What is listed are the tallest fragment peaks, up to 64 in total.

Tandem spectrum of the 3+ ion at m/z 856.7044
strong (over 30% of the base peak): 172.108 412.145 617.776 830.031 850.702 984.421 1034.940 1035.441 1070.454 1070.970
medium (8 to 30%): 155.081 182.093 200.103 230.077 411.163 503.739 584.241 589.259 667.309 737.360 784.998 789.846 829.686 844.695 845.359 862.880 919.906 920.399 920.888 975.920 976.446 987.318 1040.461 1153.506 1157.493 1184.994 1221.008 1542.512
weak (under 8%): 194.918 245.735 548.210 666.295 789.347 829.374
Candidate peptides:
- QAGGDATENFEDVGHSTDAREM[+15.9949]SK	99%
Chemical formula: C102H158N32O44S | Calculated monoisotopic mass: 2567.0830 Da | Precursor error: +3.2 ppm | Matched intensity: 65% | From protein: Cytochrome b5 (CYB5A, P00167) | Taxon: Homo sapiens | Residues the ladder does not order: Q1-A2, G3-D5, E11-D12, S16-D18, A19-K24
Fragment ions:
850.702 precursor-H2O³⁺
412.145 b5-NH3
1035.441 y18²⁺ M+1
172.108 a2
1070.454 y19²⁺
984.421 y17²⁺
1034.940 y18²⁺
617.776 y11²⁺
1184.994 y22²⁺
200.103 b2
230.077 internal-GGD
667.309 y12²⁺
789.846 y14²⁺ M+1
862.880 y15²⁺
411.163 b5-H2O
589.259 y10²⁺
1040.461 y9
975.920 y17-NH3²⁺
182.093 b2-H2O
584.241 b7-NH3
919.906 y16²⁺
737.360 y6
789.347 y14²⁺

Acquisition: The biological source of the sample is Homo sapiens. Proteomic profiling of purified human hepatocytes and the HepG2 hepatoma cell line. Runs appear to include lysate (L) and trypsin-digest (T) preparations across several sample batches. Sample conditions: method: Q Exactive, LC-MS/MS. Peptides were fragmented with HCD.